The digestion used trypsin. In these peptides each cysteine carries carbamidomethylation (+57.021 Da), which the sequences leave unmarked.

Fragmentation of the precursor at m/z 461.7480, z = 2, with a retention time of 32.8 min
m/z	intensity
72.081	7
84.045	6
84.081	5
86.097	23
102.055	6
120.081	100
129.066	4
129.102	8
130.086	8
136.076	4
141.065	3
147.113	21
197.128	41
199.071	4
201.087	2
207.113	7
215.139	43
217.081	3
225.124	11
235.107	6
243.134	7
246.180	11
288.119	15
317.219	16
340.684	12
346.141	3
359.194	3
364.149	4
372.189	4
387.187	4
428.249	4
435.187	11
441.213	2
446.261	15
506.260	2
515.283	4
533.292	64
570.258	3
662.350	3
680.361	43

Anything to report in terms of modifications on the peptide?
Nope.

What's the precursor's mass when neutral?
That works out to 921.481 Da: (m/z − 1.00728) × 2.

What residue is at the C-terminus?
The residue is lysine (K).

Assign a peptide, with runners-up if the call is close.
#1 ELFSEAVK, almost certain, 99%

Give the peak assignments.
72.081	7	immonium V
84.045	6	immonium E-18
84.081	5	immonium K-17
86.097	23	immonium L/I
102.055	6	a1
120.081	100	immonium F
129.066	4	unassigned
129.102	8	y1-18
130.086	8	y1-17
136.076	4	unassigned
141.065	3	unassigned
147.113	21	y1
197.128	41	unassigned
199.071	4	int(SE-18)
201.087	2	int(EA)
207.113	7	int(FS-28)
215.139	43	a2
217.081	3	int(SE)
225.124	11	b2-18
235.107	6	int(FS)
243.134	7	b2
246.180	11	y2
288.119	15	int(SEA)
317.219	16	y3
340.684	12	y6^2+
346.141	3	int(FSE-18)
359.194	3	unassigned
364.149	4	int(FSE)
372.189	4	b3-18
387.187	4	int(SEAV)
428.249	4	y4-18
435.187	11	int(FSEA)
441.213	2	unassigned
446.261	15	y4
506.260	2	unassigned
515.283	4	y5-18
533.292	64	y5
570.258	3	unassigned
662.350	3	y6-18
680.361	43	y6